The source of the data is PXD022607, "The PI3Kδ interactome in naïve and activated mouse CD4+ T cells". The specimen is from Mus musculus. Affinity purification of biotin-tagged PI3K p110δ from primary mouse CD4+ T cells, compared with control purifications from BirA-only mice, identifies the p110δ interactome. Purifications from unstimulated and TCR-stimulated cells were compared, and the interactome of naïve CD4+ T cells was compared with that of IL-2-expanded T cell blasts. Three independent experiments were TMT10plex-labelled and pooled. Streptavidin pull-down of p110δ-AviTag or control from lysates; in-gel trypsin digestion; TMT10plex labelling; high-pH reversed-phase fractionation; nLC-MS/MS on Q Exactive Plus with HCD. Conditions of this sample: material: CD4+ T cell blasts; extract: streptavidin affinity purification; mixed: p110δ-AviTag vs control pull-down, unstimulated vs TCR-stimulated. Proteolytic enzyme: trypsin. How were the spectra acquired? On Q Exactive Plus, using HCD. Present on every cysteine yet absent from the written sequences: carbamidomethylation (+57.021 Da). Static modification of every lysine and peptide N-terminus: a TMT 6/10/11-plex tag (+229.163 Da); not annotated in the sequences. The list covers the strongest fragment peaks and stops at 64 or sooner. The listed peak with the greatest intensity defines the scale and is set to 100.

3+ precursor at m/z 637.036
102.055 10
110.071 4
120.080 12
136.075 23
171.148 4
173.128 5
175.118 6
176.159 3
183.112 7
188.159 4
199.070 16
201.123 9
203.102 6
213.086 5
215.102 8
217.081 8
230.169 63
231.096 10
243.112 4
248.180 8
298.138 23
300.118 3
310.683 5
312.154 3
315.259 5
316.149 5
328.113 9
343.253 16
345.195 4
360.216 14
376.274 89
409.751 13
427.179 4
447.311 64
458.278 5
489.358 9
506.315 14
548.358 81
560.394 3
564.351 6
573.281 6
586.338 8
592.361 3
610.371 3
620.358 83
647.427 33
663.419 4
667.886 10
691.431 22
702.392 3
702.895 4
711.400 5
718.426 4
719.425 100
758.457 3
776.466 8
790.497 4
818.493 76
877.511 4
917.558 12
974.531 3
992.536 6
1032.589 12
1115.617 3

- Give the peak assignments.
  102.055 -> E immonium, 136.075 -> Y immonium, 173.128 -> internal VT-CO, 183.112 -> internal VT-H2O, 199.070 -> internal DT-H2O, 201.123 -> internal VT, 203.102 -> internal TE-CO, 213.086 -> internal TE-H2O, 215.102 -> internal VD, 217.081 -> internal DT, 230.169 -> cleaved tag, 231.096 -> internal TE, 298.138 -> internal VDT-H2O, 315.259 -> a1, 316.149 -> internal VDT, 343.253 -> b1, 376.274 -> y1, 447.311 -> y2, 506.315 -> b2, 548.358 -> y3, 592.361 -> a3, 620.358 -> b3, 647.427 -> y4, 691.431 -> a4, 702.392 -> y11^2, 702.895 -> y11^2 iso1, 719.425 -> b4, 758.457 -> y5-H2O, 776.466 -> y5, 790.497 -> a5, 818.493 -> b5, 877.511 -> y6, 917.558 -> b6, 974.531 -> y7-H2O, 992.536 -> y7, 1032.589 -> b7, 1115.617 -> b8-H2O

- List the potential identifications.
  LYNVVVDTEVTAK
Certainty: 0.99

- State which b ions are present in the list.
  b1, b2, b3, b4, b5, b6 and b7.